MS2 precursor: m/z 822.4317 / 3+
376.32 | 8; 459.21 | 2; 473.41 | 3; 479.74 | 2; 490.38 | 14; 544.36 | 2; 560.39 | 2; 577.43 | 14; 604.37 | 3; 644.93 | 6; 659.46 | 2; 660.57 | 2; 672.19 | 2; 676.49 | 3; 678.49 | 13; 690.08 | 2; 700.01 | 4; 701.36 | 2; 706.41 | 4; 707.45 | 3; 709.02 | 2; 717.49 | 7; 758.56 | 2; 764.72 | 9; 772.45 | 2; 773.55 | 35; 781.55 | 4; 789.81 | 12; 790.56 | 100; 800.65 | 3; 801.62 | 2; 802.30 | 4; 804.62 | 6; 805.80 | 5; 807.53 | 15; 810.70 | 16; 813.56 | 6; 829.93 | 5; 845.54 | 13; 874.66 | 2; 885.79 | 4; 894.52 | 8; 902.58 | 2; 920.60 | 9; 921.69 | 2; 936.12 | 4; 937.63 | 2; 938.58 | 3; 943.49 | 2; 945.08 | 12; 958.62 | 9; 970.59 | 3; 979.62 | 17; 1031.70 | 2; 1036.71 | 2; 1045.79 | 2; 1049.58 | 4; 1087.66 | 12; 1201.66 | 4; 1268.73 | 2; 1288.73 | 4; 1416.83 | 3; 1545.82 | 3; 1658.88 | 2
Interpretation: (tmt)-TSDALQLENSQEIETSNK(tmt), very strong, 99%
Modified residues: a TMT 6/10/11-plex tag on the N-terminus and a TMT 6/10/11-plex tag on K18
Theoretical neutral mass: 2464.2699 Da
Cleavages seen: 14 of 17
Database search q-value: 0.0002
Protein match: Little elongation complex subunit 2 (ICE2, Q659A1)
Residues the ladder does not order: T1-A4
Identified fragments:
mz,ion
376.32,y1
490.38,y2
577.43,y3
678.49,y4
807.53,y5
920.60,y6
1049.58,y7
810.70,y12 2+
604.37,b4
717.49,b5
845.54,b6
958.62,b7
1087.66,b8
1201.66,b9
1288.73,b10
644.93,b10 2+
1416.83,b11
709.02,b11 2+
1545.82,b12
773.55,b12 2+
1658.88,b13
829.93,b13 2+
894.52,b14 2+
945.08,b15 2+
1045.79,b17 2+
473.41,y2-NH3
560.39,y3-NH3
790.56,y5-NH3
700.01,b11-H2O 2+
764.72,b12-H2O 2+
936.12,b15-H2O 2+
979.62,b16-H2O 2+
1036.71,b17-H2O 2+
921.69,y6 isotope

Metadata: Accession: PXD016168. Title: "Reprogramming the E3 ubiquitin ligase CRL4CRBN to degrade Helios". Species: Homo sapiens. Experimental condition: run type: fraction series; strain: Jurkat; material: cells; health: T-cell acute lymphoblastic leukemia cell line; time: 4 hours; tmt channels: vehicle (DMSO) x3, ALV1 1 µM, ALV2 1 µM; fraction: 20. The proteins were cleaved with trypsin. The mass spectrometer used was Orbitrap Fusion Lumos, with CID as the fragmentation method. Fragments were measured at unit resolution, so match them within 0.5 m/z.